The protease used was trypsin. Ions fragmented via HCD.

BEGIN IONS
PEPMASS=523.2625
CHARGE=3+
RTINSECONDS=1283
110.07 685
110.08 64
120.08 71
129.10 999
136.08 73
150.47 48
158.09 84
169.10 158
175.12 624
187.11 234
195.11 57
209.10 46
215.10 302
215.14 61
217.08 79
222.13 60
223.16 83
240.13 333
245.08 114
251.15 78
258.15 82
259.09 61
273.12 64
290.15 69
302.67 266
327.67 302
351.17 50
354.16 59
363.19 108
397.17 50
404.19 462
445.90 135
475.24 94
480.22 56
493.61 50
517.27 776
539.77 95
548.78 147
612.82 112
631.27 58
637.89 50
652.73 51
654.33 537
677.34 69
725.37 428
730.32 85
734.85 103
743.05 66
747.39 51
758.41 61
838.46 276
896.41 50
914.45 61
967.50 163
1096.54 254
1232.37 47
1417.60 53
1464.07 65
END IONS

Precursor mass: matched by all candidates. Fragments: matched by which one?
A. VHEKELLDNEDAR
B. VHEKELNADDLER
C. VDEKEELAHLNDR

The answer is C. Count of matched b and y ions: 2 for A, 2 for B and 18 for C.

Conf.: high
Peak identities: 110.07 (immonium H), 158.09 (y1-NH3), 175.12 (y1), 187.11 (a2), 209.10 (AH internal), 215.10 (b2), 217.08 (DE-CO internal), 223.16 (HL-CO internal), 240.13 (EK-H2O internal), 245.08 (DE internal), 251.15 (HL internal), 258.15 (EK internal), 259.09 (EE internal), 273.12 (y2-NH3), 290.15 (y2), 327.67 (y5^2), 363.19 (y6^2), 404.19 (y3), 475.24 (y8-H2O^2), 480.22 (HLND internal), 517.27 (y4), 539.77 (y9-H2O^2), 548.78 (y9^2), 612.82 (y10^2), 654.33 (y5), 677.34 (y11^2), 725.37 (y6), 730.32 (b6), 734.85 (y12^2), 838.46 (y7), 914.45 (b8), 967.50 (y8), 1096.54 (y9)